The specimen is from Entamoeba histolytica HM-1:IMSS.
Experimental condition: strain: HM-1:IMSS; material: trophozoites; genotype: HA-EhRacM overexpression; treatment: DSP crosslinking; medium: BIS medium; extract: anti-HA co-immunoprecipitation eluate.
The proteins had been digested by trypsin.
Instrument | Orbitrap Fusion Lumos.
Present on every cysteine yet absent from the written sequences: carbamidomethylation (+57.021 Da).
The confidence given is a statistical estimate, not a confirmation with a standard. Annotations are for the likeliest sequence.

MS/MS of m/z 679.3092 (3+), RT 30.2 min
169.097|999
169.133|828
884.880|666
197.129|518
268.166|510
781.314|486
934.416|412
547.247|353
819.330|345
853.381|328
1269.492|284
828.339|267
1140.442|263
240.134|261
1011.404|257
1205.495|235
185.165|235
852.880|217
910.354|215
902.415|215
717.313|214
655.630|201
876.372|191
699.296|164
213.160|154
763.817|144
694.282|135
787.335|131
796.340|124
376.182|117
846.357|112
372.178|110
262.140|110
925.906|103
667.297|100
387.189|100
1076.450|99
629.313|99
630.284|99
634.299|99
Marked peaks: 169.097 b2, 169.133 internal PV-CO, 884.880 y15^2, 197.129 internal PV, 268.166 b3, 781.314 y7, 934.416 y16^2, 547.247 y5, 819.330 y14-H2O^2, 853.381 y15-CH4SO^2+i, 1269.492 y11, 828.339 y14^2, 1140.442 y10, 1011.404 y9, 1205.495 y11-CH4SO, 185.165 internal VI-CO, 852.880 y15-CH4SO^2, 910.354 y8, 902.415 y16-CH4SO^2, 717.313 y7-CH4SO, 655.630 y17^3, 876.372 y15-NH3^2, 699.296 y12^2, 213.160 internal VI, 763.817 y13^2, 694.282 y6, 796.340 y14-CH4SO^2, 376.182 y3, 846.357 y8-CH4SO, 372.178 internal IEE, 262.140 y2, 925.906 y16-NH3^2, 667.297 y12-CH4SO^2, 387.189 internal EEK, 1076.450 y10-CH4SO, 630.284 y6-CH4SO
Likeliest peptide: APVIEEKEETESM(+15.99)GNNDK
Confidence: 99%
Molecular formula: C82H134N22O36S
Error: +0.3 ppm
Explained intensity: 94%
Bond coverage: 15 of 17
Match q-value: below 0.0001
Protein: AIG1 family protein, putative (EHI_157360, B1N5Z9)
Protein's organism: Entamoeba histolytica
Precursor neutral mass: 2034.906 Da
Residues whose order the peaks leave open: G14-N15, D17-K18